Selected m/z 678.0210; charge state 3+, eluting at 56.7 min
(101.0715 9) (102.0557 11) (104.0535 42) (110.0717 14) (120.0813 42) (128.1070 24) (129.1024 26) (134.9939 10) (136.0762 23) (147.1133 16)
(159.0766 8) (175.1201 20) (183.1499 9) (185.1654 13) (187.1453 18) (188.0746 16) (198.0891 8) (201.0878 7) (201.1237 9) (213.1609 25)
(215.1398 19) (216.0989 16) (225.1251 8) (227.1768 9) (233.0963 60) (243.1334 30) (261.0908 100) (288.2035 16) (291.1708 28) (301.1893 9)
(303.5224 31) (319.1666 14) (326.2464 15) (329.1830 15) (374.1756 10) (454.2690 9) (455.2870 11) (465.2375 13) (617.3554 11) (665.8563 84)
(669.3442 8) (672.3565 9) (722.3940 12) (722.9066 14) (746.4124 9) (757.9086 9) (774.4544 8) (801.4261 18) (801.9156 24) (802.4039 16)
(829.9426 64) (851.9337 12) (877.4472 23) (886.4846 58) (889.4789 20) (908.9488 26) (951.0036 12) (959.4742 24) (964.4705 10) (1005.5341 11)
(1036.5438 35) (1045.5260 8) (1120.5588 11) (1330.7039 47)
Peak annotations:
175.12	y1 +R
288.20	y2 +I
617.36	y5 +SIE
746.41	y6 +E
722.39	y12^2
757.91	y13^2 +A
801.43	y14^2 +S
829.94	y15^2 +G
886.48	y16^2 +I
951.00	y17^2 +E
261.09	b2 +ME
374.18	b3 +I
233.10	a2
672.36	p-NH3^3
198.09	GSA-H2O internal
216.10	GSA internal
329.18	IGSA internal
454.27	PLDK internal
102.06	imm(E)
104.05	imm(M)
Best hit: MEIGSAMPLDKIESIEIR
Chance of being right: 0.99
Modified residues: none
Elemental formula: C87H150N22O29S2
Matched intensity: 38%
Backbone bonds with an ion: 10 of 17
Protein: Cell shape-determining protein MreB (mreB, A0A3D9KP59)
Neutral mass: 2031.041 Da
Order taken from the database: M7-I12, S14-E16

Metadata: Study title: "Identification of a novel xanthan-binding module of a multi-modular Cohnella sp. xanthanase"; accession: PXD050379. The biological material was derived from Cohnella sp. Recorded for this sample: strain: 56 VKM B-36720; genome: JAZDQE000000000; material: culture supernatant (secretome); extract: in-gel tryptic digest. For digestion, trypsin was used. Instrument = Q Exactive HF; fragmentation = HCD.